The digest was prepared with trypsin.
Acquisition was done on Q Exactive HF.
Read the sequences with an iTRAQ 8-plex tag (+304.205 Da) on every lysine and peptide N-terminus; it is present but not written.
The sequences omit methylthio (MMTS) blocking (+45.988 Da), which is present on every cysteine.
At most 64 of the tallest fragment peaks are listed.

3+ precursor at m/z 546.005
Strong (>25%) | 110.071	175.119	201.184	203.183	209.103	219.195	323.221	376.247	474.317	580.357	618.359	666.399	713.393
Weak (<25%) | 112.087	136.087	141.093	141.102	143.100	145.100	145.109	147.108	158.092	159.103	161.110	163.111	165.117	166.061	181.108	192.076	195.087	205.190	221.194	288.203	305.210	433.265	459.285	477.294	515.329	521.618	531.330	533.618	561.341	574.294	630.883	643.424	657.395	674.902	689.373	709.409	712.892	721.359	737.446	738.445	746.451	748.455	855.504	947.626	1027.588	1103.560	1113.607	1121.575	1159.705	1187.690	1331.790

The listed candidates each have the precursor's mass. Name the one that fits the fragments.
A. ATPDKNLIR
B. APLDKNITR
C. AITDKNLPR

(A)

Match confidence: secure, 99%
What each peak is: {"175.119": "y1", "288.203": "y2", "515.329": "y4", "947.626": "y5", "474.317": "y5^2+", "1159.705": "y7", "580.357": "y7^2+", "630.883": "y8^2+", "376.247": "b1", "477.294": "b2", "689.373": "b4", "561.341": "b5^2+", "618.359": "b6^2+", "674.902": "b7^2+", "158.092": "y1-NH3", "459.285": "b2-H2O", "112.087": "imm(R-NH3)", "305.210": "tag ion"}